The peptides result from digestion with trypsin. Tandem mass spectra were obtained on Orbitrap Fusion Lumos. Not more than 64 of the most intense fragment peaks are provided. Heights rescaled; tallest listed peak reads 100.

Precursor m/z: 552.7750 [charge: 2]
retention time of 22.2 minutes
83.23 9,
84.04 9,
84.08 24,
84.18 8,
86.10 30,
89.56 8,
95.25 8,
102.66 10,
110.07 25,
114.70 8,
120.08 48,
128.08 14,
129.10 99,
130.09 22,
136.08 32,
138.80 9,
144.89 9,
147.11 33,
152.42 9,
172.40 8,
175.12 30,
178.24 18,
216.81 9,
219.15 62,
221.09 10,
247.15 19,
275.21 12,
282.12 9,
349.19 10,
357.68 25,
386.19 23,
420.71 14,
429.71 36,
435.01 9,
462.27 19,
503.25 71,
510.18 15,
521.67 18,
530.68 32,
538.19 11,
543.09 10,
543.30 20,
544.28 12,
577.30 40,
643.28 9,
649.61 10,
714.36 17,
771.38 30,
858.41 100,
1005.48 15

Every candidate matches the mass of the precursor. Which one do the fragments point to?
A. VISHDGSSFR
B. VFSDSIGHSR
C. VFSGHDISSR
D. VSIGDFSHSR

C = VFSGHDISSR.

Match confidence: confident
Identified fragments:
y8: 858.41
y9++: 503.25
a2: 219.15
immonium F: 120.08
y5: 577.30
y8++: 429.71
y1: 175.12
immonium L/I: 86.10
y7: 771.38
y6++: 357.68
immonium H: 110.07
y7++: 386.19
y4: 462.27
b2: 247.15
y6: 714.36
y9: 1005.48
y8-H2O++: 420.71
y3: 349.19
b6: 643.28
internal-SGH: 282.12